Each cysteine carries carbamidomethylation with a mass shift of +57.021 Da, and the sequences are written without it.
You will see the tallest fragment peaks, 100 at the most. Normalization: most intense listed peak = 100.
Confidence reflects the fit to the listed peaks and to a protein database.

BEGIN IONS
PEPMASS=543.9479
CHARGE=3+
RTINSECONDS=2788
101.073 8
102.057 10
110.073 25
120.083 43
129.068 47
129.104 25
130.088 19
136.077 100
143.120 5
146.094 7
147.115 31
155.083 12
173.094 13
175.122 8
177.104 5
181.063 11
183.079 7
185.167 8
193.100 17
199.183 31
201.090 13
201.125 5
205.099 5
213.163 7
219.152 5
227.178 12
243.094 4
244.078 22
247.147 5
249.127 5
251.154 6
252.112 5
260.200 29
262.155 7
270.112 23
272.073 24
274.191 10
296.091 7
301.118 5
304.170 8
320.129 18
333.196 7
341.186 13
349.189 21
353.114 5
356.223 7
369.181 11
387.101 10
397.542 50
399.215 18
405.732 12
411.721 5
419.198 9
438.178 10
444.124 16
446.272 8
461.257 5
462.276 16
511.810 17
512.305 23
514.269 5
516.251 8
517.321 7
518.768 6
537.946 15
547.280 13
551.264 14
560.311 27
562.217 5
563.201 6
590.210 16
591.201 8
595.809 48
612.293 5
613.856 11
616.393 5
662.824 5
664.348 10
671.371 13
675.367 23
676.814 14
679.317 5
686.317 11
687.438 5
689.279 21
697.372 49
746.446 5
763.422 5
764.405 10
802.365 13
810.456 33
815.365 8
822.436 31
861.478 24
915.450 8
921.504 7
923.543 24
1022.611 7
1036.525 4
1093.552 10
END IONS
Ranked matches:
1. QCDGFVLLHNGEIK	99%
Modifications: only the fixed ones
Theoretical neutral mass: 1628.7981 Da
Precursor error: +14.6 ppm
Backbone bonds with an ion: 10 of 13
Protein match: ABC transporter ATP-binding protein (RAK27_15620, A0AAW9K777)
Position in protein: 199-212
Species: Carnobacterium maltaromaticum
Precursor neutral mass: 1628.822 Da
Order taken from the database: Q1-C2, G4-F5, G11-E12
Annotated peaks:
ion	m/z
a1	101.073
Imm-E	102.057
Imm-H	110.073
Imm-F	120.083
y1-H2O	129.104
y1-NH3	130.088
y1	147.115
y2	260.200
b2-NH3	272.073
internal NGE	301.118
internal GFV	304.170
internal DGF	320.129
y6^2+	349.189
b3-NH3	387.101
y7^2+	405.732
internal DGFV	419.198
internal HNGE	438.178
b4-NH3	444.124
y4	446.272
y8^2+	462.276
y9^2+	511.810
p-H2O^3+	537.946
y5	560.311
b5-H2O	590.210
b11-H2O^2+	612.293
y11^2+	613.856
y12^2+	671.371
b12-H2O^2+	676.814
b6-H2O	689.279
y6	697.372
b7-H2O	802.365
y7	810.456
b8-H2O	915.450
y8	923.543
y9	1022.611
Probably co-isolated: RLEDGDEEAVALWK (3+, m/z 544.28): y2 333.196, b4 514.269, y4 517.321, y5 616.393, b6 686.317, b7 815.365

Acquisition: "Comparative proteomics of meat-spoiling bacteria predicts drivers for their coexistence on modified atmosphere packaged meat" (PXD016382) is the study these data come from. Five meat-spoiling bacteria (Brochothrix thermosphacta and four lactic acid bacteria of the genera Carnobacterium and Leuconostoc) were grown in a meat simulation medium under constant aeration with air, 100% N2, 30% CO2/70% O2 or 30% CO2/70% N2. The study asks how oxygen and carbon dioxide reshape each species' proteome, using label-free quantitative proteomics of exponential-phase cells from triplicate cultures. Sample conditions: material: bacterial cells; medium: meat simulation medium; time: exponential growth phase. Protease used: trypsin. Spectra were acquired by HCD fragmentation; the instrument was Q Exactive HF-X.